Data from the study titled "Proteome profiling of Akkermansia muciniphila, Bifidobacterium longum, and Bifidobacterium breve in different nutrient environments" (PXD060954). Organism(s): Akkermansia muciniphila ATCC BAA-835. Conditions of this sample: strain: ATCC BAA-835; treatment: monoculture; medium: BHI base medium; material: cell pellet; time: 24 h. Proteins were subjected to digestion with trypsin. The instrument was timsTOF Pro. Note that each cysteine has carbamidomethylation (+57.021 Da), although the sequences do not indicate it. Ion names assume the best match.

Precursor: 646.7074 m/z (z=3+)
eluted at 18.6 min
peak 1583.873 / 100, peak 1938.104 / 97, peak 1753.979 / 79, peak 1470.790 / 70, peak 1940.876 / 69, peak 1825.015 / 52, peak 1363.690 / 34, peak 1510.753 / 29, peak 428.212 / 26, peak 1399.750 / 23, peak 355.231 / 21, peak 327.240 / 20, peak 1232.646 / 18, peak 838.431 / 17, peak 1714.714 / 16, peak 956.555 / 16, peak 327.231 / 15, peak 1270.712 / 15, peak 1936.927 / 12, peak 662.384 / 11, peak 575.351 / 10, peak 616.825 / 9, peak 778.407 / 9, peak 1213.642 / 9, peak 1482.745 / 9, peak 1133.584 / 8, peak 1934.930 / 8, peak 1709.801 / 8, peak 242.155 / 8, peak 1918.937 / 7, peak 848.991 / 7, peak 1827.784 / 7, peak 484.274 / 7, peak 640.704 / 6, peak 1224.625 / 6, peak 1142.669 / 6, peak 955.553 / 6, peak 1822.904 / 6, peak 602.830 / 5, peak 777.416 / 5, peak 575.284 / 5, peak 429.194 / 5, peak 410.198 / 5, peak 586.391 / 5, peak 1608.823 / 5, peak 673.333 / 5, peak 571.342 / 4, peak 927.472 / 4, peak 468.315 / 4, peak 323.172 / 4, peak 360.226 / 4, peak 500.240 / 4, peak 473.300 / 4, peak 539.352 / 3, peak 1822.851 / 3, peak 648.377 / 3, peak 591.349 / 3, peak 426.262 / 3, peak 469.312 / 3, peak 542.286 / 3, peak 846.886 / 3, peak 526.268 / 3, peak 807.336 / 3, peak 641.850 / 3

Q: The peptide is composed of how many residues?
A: Number of residues: 18.

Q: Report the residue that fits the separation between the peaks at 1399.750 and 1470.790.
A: The separation is 71.040, consistent with alanine (A) at residue mass 71.037.

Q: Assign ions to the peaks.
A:
y(3) +VNK 360.226
y(4) +I 473.300
y(5) +I 586.391
y(8) +PCI 956.555
y(10)++ +GK 571.342
y(11) +E 1270.712
y(12) +E 1399.750
y(13) +A 1470.790
y(14) +I 1583.873
y(16) +GI 1753.979
y(17) +A 1825.015
b(4) 355.231
b(5) +I 468.315
b(6) +A 539.352
a(4) 327.240
precursor-H2O+++ 640.704
precursor 1938.104

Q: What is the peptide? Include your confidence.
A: IAGIIAEEGKPCIIIVNK [very high, 99%]

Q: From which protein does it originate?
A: GTPase Der (der, B2UMV5), residues 292 to 309.

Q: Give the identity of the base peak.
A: m/z 1583.873 corresponds to y(14), i.e. the last 14 residues (IAEEGKPCIIIVNK), charge 1+.